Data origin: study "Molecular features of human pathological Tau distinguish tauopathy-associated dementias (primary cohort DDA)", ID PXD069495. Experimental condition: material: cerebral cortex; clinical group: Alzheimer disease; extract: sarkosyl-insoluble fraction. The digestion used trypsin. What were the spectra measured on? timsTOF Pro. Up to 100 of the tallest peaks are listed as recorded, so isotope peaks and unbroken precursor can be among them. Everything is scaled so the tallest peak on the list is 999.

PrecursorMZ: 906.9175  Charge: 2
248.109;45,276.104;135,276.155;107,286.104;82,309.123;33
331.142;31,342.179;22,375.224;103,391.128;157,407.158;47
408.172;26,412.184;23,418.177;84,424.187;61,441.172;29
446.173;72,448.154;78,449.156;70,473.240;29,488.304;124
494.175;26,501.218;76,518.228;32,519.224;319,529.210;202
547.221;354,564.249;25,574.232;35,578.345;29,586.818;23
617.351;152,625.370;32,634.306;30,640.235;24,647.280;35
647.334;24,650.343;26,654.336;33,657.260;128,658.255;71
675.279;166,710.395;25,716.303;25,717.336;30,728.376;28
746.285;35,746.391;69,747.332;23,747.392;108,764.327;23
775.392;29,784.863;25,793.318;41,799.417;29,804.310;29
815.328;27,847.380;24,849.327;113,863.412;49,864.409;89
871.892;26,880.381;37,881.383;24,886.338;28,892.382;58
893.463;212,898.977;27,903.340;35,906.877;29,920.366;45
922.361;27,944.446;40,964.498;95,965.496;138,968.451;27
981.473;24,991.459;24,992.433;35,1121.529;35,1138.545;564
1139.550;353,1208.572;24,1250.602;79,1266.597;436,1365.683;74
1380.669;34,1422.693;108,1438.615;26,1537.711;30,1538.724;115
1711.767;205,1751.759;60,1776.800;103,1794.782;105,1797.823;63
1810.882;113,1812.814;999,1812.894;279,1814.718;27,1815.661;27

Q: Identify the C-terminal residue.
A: That is lysine (K).

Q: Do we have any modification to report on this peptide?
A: Yes, list propionamide on C2 and propionamide on C7.

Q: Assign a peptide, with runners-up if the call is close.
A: TC(pam)DGVQC(pam)AFEELVEK
Assignment confidence: 99%

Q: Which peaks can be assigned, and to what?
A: 248.109: a2, 276.104: b2, 276.155: y2, 375.224: y3, 391.128: b3, 446.173: int C(pam)DGV, 448.154: b4, 488.304: y4, 519.224: a5, 529.210: b5-H2O, 547.221: b5, 617.351: y5, 647.280: a6, 657.260: b6-H2O, 658.255: b6-NH3, 675.279: b6, 728.376: y6-H2O, 746.391: y6, 847.380: y14-H2O^2+, 849.327: b7, 893.463: y7, 903.340: b8-NH3, 920.366: b8, 964.498: y8, 1121.529: y9-NH3, 1138.545: y9, 1139.550: y9 isotope, 1266.597: y10, 1365.683: y11, 1422.693: y12, 1438.615: b12, 1537.711: y13, 1711.767: y14, 1812.814: parent

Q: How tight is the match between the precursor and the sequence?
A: By calculation the m/z is 906.9108, which means an error of +7.4 ppm.